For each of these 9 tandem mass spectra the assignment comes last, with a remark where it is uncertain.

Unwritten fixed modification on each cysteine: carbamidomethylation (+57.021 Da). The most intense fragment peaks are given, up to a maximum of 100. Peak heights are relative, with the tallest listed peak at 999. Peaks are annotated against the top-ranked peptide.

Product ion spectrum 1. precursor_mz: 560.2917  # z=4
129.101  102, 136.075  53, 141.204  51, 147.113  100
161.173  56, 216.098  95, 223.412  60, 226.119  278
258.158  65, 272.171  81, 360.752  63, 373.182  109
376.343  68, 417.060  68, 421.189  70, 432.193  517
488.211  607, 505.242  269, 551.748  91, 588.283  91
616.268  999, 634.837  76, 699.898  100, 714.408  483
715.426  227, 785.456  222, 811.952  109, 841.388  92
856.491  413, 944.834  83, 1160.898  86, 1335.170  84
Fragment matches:
y1	147.113
y6	714.408
y7	785.456
y8	856.491
y15++	811.952
b2	258.158
b3	373.182
b4	488.211
b5	616.268
b7	841.388
b7++	421.189
y1-H2O	129.101
int(NT)	216.098
int(QP)	226.119
Proposed sequence: RTN[+0.9840]DQPQINTNVAAPNKVEK 90%
Error: -1.0 ppm | Explained intensity: 64% | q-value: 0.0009 | Neutral mass: 2237.138 Da

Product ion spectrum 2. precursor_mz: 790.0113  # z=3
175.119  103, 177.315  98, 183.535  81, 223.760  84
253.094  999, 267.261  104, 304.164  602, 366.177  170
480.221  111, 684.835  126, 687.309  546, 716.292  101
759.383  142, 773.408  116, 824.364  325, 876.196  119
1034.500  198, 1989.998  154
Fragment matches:
y1	175.119
y2	304.164
y6	687.309
y7	824.364
y9	1034.500
b2	253.094
b3	366.177
b4	480.221
b13++	716.292
Proposed sequence: DHINMM[+15.9949]GFSGNNPLHGPNDER 50% or DHINM[+15.9949]MGFSGNNPLHGPNDER 40%
The fragments leave the site open.
Neutral mass: 2367.012 Da

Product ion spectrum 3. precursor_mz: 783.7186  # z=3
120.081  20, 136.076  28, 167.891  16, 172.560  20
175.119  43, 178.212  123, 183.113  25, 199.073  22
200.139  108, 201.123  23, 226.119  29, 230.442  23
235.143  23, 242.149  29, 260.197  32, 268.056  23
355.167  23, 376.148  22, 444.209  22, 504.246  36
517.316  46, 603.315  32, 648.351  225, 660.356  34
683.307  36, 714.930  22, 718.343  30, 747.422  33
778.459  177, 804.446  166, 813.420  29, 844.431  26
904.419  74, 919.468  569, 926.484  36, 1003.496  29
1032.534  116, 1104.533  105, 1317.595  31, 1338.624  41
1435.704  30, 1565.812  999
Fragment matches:
y1	175.119
y4	517.316
y5	648.351
y6	747.422
y7	804.446
y8	919.468
y9	1032.534
b7	813.420
b8	926.484
b11	1317.595
int(TDNL)	444.209
Proposed sequence: ILQQTDNLEM[+15.9949]DLN[+0.9840]GVMTLQR 90%
Error: -0.5 ppm | Explained intensity: 37% | Neutral mass: 2348.134 Da

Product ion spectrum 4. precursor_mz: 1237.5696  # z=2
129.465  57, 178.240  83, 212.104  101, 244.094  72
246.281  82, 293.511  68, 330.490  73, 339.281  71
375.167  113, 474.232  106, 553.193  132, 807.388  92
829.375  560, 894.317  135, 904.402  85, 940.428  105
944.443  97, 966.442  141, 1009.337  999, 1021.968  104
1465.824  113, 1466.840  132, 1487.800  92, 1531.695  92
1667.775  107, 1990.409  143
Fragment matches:
y7	807.388
y8	944.443
y13	1465.824
b5	553.193
b8	894.317
b9	1009.337
b15	1667.775
int(PN)	212.104
int(PNY)	375.167
y13 M+1	1466.840
Proposed sequence: SADQEPEDDPLLVVHPNYVVDT plus a sodium ion in place of a proton (+21.982 Da), site not determined 40% or something else 60%
Neutral mass: 2473.125 Da

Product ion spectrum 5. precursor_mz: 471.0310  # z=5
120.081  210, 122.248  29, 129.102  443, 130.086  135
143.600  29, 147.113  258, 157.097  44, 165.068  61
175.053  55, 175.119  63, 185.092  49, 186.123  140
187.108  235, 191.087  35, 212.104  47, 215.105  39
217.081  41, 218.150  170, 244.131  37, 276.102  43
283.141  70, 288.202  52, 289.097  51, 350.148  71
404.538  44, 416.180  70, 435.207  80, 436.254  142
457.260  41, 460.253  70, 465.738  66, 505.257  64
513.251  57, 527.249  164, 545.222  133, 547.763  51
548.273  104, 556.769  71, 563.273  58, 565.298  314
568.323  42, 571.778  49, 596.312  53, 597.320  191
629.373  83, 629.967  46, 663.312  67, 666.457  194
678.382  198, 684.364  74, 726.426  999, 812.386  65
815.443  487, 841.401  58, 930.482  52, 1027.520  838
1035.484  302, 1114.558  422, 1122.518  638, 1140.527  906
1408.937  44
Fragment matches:
y1	147.113
y2	218.150
y4	436.254
y5	565.298
y6	678.382
y7	815.443
y8	930.482
y8++	465.738
y9	1027.520
y10	1114.558
y11+++	404.538
b4	416.180
b5	545.222
b8++	435.207
b10++	527.249
b11	1140.527
y1-H2O	129.102
y1-NH3	130.086
y5-NH3	548.273
y9-H2O++	505.257
b3-H2O	283.141
b10-H2O	1035.484
b11-H2O	1122.518
int(PS-CO)	157.097
int(PS)	185.092
int(GK)	186.123
int(KD)	244.131
int(PDH)	350.148
int(PARPSS)	596.312
int(PDHIEA)	663.312
Imm-F	120.081
Proposed sequence: N[+0.9840]GKDEPARPSSPSPDHIEAFAK 98%
Error: -0.1 ppm | Explained intensity: 70% | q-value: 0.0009 | Neutral mass: 2350.119 Da

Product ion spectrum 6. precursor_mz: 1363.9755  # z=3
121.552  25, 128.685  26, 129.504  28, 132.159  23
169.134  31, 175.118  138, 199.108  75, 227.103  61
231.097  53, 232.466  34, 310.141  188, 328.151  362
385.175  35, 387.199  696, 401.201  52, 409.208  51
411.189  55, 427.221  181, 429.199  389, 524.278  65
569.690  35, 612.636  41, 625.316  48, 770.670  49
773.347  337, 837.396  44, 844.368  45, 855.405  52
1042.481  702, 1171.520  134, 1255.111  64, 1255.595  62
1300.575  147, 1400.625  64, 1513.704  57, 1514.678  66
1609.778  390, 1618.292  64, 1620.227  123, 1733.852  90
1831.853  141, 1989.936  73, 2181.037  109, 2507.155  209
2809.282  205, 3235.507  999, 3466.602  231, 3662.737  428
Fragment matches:
y1	175.118
y3	387.199
y7	773.347
y8	844.368
y10	1042.481
y11	1171.520
y12	1300.575
y15	1609.778
y23	2507.155
y27	2809.282
y31	3235.507
y31++	1618.292
b2	199.108
b3	328.151
b4	429.199
b6	625.316
b8	855.405
b3-H2O	310.141
b4-H2O	411.189
b8-H2O	837.396
b20-H2O	1989.936
a4	401.201
int(PE)	227.103
int(ET)	231.097
int(ETPV)	427.221
Proposed sequence: TPETPVTEPITN[+0.9840]GSSAPETPKEESPIVEEPTAPSSDPDR 70% or TPETPVTEPITNGSSAPETPKEESPIVEEPTAPSSDPDR isolated at M+1 20%
Either deamidation, or the instrument picked a heavier isotope.
Neutral mass: 4088.905 Da

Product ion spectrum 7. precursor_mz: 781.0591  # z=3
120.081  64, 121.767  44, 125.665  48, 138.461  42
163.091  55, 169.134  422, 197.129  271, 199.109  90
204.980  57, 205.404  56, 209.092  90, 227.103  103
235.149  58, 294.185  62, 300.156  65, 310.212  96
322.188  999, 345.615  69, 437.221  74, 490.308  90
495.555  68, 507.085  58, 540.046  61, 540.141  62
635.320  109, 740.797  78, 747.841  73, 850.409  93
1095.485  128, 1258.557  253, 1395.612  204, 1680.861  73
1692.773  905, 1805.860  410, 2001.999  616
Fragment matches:
y2	322.188
y3	437.221
y5	635.320
y8	850.409
y10	1095.485
y11	1258.557
y12	1395.612
y13++	747.841
y15	1692.773
y16	1805.860
y18	2001.999
b2	227.103
b2-H2O	209.092
a2	199.109
int(PV-CO)	169.134
int(PV)	197.129
int(TPT)	300.156
int(IPV)	310.212
Imm-F	120.081
Proposed sequence: EPIPVLPTVHYNMGGTPTN[+0.9840]FR 99%
Error: -0.8 ppm | Explained intensity: 84% | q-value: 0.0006 | Neutral mass: 2340.155 Da

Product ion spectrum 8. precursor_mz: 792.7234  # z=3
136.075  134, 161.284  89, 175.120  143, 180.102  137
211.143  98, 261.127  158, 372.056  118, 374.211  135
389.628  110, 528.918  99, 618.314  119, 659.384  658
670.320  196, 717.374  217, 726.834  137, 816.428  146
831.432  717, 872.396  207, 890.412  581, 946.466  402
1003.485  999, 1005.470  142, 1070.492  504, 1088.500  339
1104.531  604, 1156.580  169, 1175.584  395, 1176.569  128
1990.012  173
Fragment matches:
y1	175.120
y6	659.384
y8	831.432
y9	946.466
y10	1003.485
y11	1104.531
y12	1175.584
b6	670.320
b8	890.412
b10	1088.500
b8-H2O	872.396
b10-H2O	1070.492
int(YP)	261.127
Imm-Y	136.075
Proposed sequence: PGTWLDGYPTLATGDGDGTVNLR 90%
Error: +3.8 ppm | Explained intensity: 75% | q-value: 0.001 | Neutral mass: 2375.148 Da

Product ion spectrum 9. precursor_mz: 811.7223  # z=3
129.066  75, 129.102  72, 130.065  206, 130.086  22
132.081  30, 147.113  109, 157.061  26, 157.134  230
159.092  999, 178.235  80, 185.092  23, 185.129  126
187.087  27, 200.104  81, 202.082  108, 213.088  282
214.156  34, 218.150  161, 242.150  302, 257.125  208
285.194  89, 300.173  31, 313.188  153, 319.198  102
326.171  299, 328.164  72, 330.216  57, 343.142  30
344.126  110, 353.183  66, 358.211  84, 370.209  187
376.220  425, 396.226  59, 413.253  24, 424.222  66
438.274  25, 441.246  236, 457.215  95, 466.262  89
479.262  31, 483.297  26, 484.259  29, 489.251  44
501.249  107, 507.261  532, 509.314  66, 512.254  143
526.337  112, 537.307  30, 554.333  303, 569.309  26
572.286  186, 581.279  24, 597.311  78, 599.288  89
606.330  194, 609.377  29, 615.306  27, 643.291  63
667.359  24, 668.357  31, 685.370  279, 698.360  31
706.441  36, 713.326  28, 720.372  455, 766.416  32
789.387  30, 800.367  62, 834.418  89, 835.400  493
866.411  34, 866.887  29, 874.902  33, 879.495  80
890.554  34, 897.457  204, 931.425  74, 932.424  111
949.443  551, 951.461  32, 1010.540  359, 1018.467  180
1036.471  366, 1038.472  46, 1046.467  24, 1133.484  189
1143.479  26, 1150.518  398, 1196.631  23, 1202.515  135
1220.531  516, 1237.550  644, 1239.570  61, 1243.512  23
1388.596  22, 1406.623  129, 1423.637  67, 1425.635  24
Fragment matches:
y1	147.113
y2	218.150
y3	319.198
y4	376.220
y5	507.261
y6	606.330
y7	720.372
y8	835.400
y9	949.443
y10	1036.471
y11	1150.518
y12	1237.550
y13	1423.637
y16++	874.902
b2	185.129
b3	242.150
b4	313.188
b5	441.246
b6	554.333
b7	685.370
b9	897.457
b10	1010.540
y1-H2O	129.102
y1-NH3	130.086
y4-H2O	358.211
y5-H2O	489.251
y9-H2O	931.425
y9-NH3	932.424
y10-H2O	1018.467
y11-NH3	1133.484
y12-NH3	1220.531
b5-NH3	424.222
b6-NH3	537.307
b7-H2O	667.359
a2	157.134
a3	214.156
a4	285.194
a5	413.253
a6	526.337
int(GA)	129.066
int(PD-CO)	185.092
int(AQ)	200.104
int(SN)	202.082
int(PD)	213.088
int(GAQ)	257.125
int(LW)	300.173
int(PDL)	326.171
int(MPD)	344.126
int(LGAQ)	370.209
int(IMPD)	457.215
int(LWSN)	501.249
int(PDLW)	512.254
int(PDLWS)	599.288
int(PDLWSN)	713.326
Imm-W	159.092
Proposed sequence: ALGAQIMPDLWSNSNN[+0.9840]NVMGTAK 75% or ALGAQIMPDLWSNSN[+0.9840]NNVMGTAK 20%
The fragments leave the site open.
Neutral mass: 2432.145 Da

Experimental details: Organisms in this study: Spodoptera frugiperda and Trichoplusia ni. Peptides were generated by digestion with trypsin. Multiply charged fragments may be listed at their singly charged m/z, since the data were charge-deconvoluted.